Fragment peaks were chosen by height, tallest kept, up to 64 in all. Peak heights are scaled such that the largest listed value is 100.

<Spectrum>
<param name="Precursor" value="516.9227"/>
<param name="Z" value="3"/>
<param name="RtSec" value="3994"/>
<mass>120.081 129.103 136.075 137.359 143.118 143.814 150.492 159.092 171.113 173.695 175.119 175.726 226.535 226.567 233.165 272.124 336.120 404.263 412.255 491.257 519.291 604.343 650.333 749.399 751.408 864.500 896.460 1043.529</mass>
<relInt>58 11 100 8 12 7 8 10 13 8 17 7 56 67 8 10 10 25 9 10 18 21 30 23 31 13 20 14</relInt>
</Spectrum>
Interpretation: YGDVAFFVMDTRK - 99%
PTMs: none | Chemical formula: C71H105N17O20S | Cleavages seen: 7 of 12 | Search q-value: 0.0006 | Stretches of unproven order: Y1-D3, V4-A5, T11-K13
Peak identities: 136.075: imm. Y, 120.081: imm. F, 650.333: y5, 404.263: y3, 749.399: y6, 896.460: y7, 519.291: y4, 1043.529: y8, 129.103: y1-H2O, 272.124: int GDV, 336.120: b3
Likely also present: GILFLTTNR, 2+, precursor 517.80. Ions: 171.113: b2, 175.119: y1, 491.257: y4, 604.343: y5, 751.408: y6, 864.500: y7

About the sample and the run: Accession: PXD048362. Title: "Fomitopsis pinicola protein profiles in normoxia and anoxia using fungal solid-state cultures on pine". The sample under study is from Fomitopsis pinicola. Protein cleavage by trypsin. MS used: Orbitrap Exploris 480.